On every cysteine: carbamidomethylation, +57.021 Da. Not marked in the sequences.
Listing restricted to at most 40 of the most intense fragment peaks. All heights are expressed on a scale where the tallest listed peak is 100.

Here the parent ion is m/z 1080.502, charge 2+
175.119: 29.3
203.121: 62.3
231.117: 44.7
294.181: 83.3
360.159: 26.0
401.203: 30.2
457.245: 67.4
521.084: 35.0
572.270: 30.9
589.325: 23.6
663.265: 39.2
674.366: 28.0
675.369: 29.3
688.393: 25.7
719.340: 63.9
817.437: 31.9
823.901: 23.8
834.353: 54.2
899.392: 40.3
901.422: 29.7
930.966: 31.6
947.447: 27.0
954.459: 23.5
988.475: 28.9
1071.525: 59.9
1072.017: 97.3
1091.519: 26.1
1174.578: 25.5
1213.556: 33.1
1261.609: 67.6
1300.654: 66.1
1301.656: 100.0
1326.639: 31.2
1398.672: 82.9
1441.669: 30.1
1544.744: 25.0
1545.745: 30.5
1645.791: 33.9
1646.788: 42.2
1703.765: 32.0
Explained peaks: 294.181 -> y2, 1398.672 -> y11, 1261.609 -> y10, 457.245 -> y3, 719.340 -> y5, 203.121 -> a2, 231.117 -> b2, 899.392 -> b8, 663.265 -> b6, 1213.556 -> b11, 1703.765 -> b15, 1326.639 -> b12, 572.270 -> y4, 1441.669 -> b13, 947.447 -> y7, 360.159 -> b3, 1174.578 -> y9
Possible identities:
1) VMETSDVHSNLIDFDYFK | confident, 99%
Mods: none; Formula: C97H142N22O32S; Monoisotopic mass: 2158.9881 Da; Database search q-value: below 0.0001; Species: Photorhabdus laumondii; Neutral mass: 2158.989 Da

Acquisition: The sample was sourced from Photorhabdus laumondii. The protease here was trypsin. Measured on Q Exactive.